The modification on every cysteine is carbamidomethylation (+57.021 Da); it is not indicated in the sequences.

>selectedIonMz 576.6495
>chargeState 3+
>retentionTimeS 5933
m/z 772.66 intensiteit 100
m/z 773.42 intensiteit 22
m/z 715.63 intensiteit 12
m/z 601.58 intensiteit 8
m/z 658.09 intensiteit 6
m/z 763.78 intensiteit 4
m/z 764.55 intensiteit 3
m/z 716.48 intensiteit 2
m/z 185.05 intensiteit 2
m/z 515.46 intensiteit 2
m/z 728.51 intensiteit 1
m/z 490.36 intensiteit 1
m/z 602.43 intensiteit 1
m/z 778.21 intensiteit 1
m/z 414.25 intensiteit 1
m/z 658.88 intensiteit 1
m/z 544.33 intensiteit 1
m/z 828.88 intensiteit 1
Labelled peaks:
y11^2 601.58
y12^2 +L 658.09
y13^2 +D 715.63
y14^2 +N 772.66
First choice: AINDLTDASVLAHLFK
Confidence: 90%
Other candidates: nothing close
Modifications: none
Elemental formula: C78H126N20O24
Monoisotopic mass: 1726.9254 Da
Mass error: +0.7 ppm
Bond coverage: 4 of 15
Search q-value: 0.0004
Taxon: Mesomycoplasma hyopneumoniae
Peptide ends: one end was not made by the enzyme
Stretches of unproven order: A1-I2, T6-K16

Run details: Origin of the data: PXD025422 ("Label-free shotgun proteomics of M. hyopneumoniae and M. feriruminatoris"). The study's record names Mesomycoplasma hyopneumoniae 232 and Mycoplasma feriruminatoris. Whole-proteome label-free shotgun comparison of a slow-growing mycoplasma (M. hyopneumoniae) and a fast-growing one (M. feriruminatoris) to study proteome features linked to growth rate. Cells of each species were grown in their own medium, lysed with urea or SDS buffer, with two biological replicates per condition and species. Sample conditions: strain: 232; material: cells; medium: Hayflick medium without glucose with 0.5% sodium pyruvate; time: 48 h growth. Digestion was done with trypsin. MS/MS on LTQ Orbitrap Velos, fragmentation by CID. Fragment tolerance: 0.5 m/z.